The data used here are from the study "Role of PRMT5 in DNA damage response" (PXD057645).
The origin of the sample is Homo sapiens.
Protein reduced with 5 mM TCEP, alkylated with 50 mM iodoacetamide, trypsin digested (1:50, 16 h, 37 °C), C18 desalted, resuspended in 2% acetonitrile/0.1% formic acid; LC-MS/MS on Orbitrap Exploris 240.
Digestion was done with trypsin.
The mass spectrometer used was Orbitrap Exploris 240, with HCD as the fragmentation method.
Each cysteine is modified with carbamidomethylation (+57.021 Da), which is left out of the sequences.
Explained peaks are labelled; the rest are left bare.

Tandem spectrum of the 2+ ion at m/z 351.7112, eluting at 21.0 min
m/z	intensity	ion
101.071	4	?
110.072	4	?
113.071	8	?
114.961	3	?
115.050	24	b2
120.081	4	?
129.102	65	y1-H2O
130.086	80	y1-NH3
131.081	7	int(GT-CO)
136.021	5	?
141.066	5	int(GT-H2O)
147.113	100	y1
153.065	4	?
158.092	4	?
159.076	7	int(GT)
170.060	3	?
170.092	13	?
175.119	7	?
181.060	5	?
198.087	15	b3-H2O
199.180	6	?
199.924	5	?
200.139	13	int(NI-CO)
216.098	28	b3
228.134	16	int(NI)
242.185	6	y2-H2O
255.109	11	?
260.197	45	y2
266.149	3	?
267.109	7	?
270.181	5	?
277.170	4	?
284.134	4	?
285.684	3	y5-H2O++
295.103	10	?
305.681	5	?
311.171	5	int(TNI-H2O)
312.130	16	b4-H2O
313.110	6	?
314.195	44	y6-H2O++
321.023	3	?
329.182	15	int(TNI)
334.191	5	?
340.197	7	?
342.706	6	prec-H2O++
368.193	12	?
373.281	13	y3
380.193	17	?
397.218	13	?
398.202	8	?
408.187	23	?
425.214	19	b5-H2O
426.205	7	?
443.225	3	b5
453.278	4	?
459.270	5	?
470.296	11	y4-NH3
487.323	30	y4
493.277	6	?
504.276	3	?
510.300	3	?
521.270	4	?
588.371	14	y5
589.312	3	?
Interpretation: GGTNIIK 95%
Mods: none | Elemental formula: C30H55N9O10 | Theoretical neutral mass: 701.4072 Da | Precursor error: +0.9 ppm | Backbone bonds with an ion: 5 of 6 | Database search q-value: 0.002 | Organism: Homo sapiens | Observed mass: 701.408 Da | Residues whose order the peaks leave open: none